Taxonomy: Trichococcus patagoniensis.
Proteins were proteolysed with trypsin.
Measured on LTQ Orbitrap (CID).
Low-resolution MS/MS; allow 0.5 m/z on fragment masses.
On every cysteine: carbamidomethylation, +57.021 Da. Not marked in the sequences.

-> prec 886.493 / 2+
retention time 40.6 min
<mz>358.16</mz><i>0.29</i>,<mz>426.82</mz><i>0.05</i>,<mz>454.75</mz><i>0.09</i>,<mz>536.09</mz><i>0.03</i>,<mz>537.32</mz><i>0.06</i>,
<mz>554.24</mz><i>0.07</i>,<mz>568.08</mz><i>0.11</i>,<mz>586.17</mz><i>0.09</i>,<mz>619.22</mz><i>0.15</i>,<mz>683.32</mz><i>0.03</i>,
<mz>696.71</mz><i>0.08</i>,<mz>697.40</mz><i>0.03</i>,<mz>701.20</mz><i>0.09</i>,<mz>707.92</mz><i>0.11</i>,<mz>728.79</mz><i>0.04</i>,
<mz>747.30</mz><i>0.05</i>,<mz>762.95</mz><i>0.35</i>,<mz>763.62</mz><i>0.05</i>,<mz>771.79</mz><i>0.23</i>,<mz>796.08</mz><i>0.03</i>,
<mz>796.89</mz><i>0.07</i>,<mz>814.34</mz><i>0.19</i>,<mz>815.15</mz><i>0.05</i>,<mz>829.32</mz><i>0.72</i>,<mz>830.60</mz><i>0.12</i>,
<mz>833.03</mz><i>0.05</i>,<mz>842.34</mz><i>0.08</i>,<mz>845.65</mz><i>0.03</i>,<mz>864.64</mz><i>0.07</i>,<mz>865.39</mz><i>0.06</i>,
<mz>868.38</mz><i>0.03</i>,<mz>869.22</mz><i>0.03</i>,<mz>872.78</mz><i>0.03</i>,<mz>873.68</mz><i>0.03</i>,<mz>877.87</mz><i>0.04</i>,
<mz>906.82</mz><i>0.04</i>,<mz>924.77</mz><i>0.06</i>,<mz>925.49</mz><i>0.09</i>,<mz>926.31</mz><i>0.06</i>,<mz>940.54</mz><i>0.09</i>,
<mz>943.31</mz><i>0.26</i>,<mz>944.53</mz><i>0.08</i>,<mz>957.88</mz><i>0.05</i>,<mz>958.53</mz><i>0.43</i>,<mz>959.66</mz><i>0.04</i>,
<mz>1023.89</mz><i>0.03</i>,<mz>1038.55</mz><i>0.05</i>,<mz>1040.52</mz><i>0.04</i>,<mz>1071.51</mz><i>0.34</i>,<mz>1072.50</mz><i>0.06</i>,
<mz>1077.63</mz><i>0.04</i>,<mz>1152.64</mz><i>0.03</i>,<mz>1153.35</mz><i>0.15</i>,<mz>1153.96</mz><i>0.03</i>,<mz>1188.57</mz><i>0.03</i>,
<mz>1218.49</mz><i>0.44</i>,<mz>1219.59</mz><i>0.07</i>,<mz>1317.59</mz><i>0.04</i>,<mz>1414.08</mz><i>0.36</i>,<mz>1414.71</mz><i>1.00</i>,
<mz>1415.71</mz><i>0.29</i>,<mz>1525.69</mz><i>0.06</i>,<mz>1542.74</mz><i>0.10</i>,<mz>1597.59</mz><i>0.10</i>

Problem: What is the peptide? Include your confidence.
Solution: TKQPVFLEPLPAFER
ID confidence: very high, 99%

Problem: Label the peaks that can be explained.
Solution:
- 358.16: b(3)
- 537.32: b(5)-NH3
- 554.24: b(5)
- 619.22: y(5)
- 683.32: b(6)-H2O
- 701.20: b(6)
- 707.92: y(12)^2
- 762.95: y(13)-H2O^2
- 771.79: y(13)^2
- 814.34: b(7)
- 815.15: b(7) iso1
- 829.32: y(7)
- 925.49: b(8)-H2O
- 943.31: b(8)
- 958.53: y(8)
- 959.66: y(8) iso1
- 1040.52: b(9)
- 1071.51: y(9)
- 1072.50: y(9) iso1
- 1153.35: b(10)
- 1218.49: y(10)
- 1219.59: y(10) iso1
- 1317.59: y(11)
- 1414.71: y(12)
- 1415.71: y(12) iso1
- 1525.69: y(13)-NH3
- 1542.74: y(13)
- 1597.59: b(14)

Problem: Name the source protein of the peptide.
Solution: RNA-binding protein KhpB (khpB, A0A2T5IIM1), residues 225 to 239.

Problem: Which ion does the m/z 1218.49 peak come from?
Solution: The identity of the m/z 1218.49 peak is y(10): the last 10 residues (FLEPLPAFER), charge 1+.